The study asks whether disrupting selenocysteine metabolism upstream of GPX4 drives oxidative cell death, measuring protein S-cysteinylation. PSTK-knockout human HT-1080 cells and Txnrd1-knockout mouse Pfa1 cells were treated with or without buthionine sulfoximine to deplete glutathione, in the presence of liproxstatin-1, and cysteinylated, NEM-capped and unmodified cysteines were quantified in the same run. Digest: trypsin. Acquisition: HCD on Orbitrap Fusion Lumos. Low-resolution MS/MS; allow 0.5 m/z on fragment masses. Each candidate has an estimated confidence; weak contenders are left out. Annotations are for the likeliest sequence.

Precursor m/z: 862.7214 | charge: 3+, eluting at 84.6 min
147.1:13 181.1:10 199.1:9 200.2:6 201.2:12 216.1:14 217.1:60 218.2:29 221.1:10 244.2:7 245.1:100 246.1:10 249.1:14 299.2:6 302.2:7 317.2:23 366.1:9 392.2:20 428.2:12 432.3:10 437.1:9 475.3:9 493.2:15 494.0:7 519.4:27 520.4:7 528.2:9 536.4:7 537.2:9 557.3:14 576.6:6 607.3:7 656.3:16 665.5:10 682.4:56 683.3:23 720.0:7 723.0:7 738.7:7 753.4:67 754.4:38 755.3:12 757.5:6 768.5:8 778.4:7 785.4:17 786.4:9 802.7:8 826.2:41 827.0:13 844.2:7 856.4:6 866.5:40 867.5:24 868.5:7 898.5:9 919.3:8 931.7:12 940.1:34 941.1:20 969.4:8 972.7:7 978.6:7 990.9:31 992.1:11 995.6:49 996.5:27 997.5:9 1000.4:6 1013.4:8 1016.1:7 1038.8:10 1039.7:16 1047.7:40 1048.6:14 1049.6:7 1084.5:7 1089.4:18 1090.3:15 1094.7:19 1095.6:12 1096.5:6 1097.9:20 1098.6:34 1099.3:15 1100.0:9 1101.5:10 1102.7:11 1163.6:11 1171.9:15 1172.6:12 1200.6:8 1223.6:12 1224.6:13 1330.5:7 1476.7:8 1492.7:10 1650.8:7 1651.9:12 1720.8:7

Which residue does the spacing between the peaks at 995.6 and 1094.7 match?
The spacing comes out at 99.1. That corresponds to valine (V), residue mass 99.1.

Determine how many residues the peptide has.
Residues: 22.

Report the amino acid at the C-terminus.
K, lysine.

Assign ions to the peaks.
y1 147.1, y2-NH3 201.2, a2 217.1, y2 218.2, b2 245.1, y3-H2O 299.2, y3 317.2, b3 392.2, y4 432.3, b4-H2O 475.3, b4 493.2, y5 519.4, y5 iso1 520.4, b5 607.3, y6 682.4, y6 iso1 683.3, y7 753.4, y7 iso1 754.4, y14-H2O^2 768.5, y15^2 826.2, y8 866.5, y8 iso1 867.5, b7-NH3 919.3, y16^2 940.1, y9-NH3 978.6, y17^2 990.9, y9 995.6, y9 iso1 996.5, y18-H2O^2 1038.8, y18^2 1047.7, y10 1094.7, y10 iso1 1095.6, y20^2 1171.9, y11 1223.6, b12 1492.7, y15 1650.8, b14 1720.8

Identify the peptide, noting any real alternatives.
  DEFTNTC[Nethylmaleimide]PSDKEVEIAYSDVAK, probability 0.99

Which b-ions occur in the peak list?
b2, b3, b4, b5, b12 and b14.